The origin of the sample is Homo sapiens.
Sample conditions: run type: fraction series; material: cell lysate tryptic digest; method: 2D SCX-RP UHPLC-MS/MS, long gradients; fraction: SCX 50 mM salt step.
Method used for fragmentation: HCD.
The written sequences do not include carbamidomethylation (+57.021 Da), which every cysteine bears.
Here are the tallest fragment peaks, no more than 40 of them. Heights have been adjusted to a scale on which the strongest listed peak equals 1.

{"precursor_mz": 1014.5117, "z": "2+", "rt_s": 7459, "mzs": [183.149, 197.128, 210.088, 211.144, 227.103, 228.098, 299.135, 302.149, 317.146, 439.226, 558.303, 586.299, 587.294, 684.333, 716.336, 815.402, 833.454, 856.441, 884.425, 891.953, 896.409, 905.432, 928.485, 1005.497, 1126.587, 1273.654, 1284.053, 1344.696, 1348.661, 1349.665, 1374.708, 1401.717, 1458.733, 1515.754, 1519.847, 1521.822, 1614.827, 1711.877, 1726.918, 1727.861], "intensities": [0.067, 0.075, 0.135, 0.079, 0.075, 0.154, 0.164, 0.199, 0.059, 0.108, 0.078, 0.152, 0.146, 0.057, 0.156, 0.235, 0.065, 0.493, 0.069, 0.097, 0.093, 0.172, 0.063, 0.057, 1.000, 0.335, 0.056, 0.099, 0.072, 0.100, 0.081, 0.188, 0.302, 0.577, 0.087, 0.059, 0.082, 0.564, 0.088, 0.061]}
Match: GSTAPVGGGAFPTIVEREPW (firm)
Modified residues: none
Molecular formula: C92H138N24O28
Error: -1.2 ppm
Bonds covered: 14 of 19
Measured neutral mass: 2027.009 Da
Residues whose order the peaks leave open: G1-T3, P12-T13, R17-E18, P19-W20
Annotated peaks: 197.128 [int(PV)]; 227.103 [int(EP)]; 228.098 [b3-H2O]; 299.135 [b4-H2O]; 302.149 [y2]; 317.146 [b4]; 587.294 [y4]; 684.333 [b9]; 716.336 [y5]; 815.402 [y6]; 856.441 [y16++]; 884.425 [b11-H2O]; 891.953 [y17++]; 928.485 [y7]; 1005.497 [prec-H2O++]; 1126.587 [y9]; 1273.654 [y10]; 1344.696 [y11]; 1401.717 [y12]; 1458.733 [y13]; 1515.754 [y14]; 1614.827 [y15]; 1711.877 [y16]